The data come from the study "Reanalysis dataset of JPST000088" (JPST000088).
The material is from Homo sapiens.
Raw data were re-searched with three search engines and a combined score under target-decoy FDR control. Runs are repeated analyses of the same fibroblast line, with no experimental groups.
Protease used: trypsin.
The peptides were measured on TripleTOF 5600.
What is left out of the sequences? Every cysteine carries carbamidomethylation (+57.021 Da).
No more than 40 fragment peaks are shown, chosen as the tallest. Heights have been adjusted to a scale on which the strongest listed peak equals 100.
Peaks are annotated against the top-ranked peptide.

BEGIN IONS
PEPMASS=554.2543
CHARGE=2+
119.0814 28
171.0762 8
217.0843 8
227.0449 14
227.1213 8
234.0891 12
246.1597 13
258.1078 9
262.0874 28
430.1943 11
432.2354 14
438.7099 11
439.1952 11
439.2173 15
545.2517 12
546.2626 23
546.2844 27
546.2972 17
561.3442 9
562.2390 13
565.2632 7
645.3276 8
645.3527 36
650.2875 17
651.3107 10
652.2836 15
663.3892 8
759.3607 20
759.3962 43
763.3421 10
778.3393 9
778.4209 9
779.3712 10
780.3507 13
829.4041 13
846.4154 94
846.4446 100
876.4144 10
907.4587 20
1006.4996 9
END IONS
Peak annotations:
234.0891 a2
246.1597 y2
262.0874 b2
432.2354 y3
545.2517 precursor-H2O(2+)
546.2844 y4
562.2390 b5
645.3527 y5
759.3962 y6
829.4041 y7-NH3
846.4154 y7
First choice: TCSNVNWAR
Estimated confidence: confident
Calculated monoisotopic mass: 1106.4927 Da | Precursor error: +1.2 ppm | Matched intensity: 40% | Backbone bonds with an ion: 6 of 8 | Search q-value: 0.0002 | Protein's organism: Homo sapiens | Measured neutral mass: 1106.494 Da | Stretches of unproven order: T1-C2, A8-R9